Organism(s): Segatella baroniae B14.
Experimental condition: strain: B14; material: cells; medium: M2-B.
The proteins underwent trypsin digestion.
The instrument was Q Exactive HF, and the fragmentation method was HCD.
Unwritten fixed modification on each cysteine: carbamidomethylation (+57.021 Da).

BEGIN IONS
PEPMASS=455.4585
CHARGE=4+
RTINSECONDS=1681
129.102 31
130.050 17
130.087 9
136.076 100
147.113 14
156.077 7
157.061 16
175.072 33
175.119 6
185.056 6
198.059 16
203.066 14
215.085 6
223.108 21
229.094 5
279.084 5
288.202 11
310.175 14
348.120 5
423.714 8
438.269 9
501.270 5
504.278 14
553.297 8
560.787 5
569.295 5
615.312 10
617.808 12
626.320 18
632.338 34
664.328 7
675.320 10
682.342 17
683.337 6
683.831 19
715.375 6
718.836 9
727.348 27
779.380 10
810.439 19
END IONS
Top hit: DSYSDNNNVKEDKYK (confident, 99%)
Modified residues: none | Monoisotopic mass: 1817.8068 Da | Precursor mass error: -1.0 ppm | Matched intensity: 68% | Protein: Putative lipoprotein (PBR_1293, D8DTP2) | Protein's organism: Segatella baroniae | Order not shown by the fragments: D1-S2, N7-V9
Fragment matches:
136.08,imm. Y
175.07,a2
129.10,y1-18
727.35,y12^2
683.83,y11^2
810.44,y6
626.32,y10^2
682.34,y5
310.18,y2
203.07,b2
147.11,y1
617.81,y10-17^2
675.32,y11-17^2
718.84,y12-17^2
130.09,y1-17
438.27,y3
553.30,y4
664.33,y5-18
185.06,b2-18
348.12,b3-18
229.09,int NN
569.30,y9^2
501.27,int KEDK
560.79,y9-17^2